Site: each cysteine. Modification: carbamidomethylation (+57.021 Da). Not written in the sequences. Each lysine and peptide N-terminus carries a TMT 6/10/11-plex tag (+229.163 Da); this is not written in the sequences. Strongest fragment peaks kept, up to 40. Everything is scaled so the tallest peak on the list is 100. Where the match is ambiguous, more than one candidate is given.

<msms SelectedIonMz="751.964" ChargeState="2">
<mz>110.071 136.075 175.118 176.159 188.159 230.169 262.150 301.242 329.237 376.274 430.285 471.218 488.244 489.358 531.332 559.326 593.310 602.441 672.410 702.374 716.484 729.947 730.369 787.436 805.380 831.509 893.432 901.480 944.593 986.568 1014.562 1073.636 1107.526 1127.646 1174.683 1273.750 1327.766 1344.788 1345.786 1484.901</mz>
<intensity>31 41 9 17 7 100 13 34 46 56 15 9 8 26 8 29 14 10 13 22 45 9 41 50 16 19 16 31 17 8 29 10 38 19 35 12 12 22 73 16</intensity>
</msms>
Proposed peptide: VTELDNLLK (0.99)
Formula: C62[13C]8H121N13[15N]2O20 | Matched intensity: 59% | Bond coverage: 8 of 8 | Neutral mass: 1501.913 Da | Residues the ladder does not order: none
Marked peaks: 230.169 (cleaved tag) | 301.242 (a1) | 329.237 (b1) | 376.274 (y1) | 430.285 (b2) | 489.358 (y2) | 531.332 (a3) | 559.326 (b3) | 602.441 (y3) | 672.410 (b4) | 716.484 (y4) | 787.436 (b5) | 831.509 (y5) | 901.480 (b6) | 944.593 (y6) | 986.568 (a7) | 1014.562 (b7) | 1073.636 (y7) | 1127.646 (b8) | 1174.683 (y8)

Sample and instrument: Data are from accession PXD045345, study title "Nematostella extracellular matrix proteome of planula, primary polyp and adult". Organism: Nematostella vectensis. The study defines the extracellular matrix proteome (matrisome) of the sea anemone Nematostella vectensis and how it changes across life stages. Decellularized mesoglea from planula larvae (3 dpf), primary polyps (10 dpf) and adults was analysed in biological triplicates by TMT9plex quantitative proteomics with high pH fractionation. Sample conditions: material: decellularized mesoglea (extracellular matrix). Digestion was done with trypsin. Spectra were acquired on Q Exactive.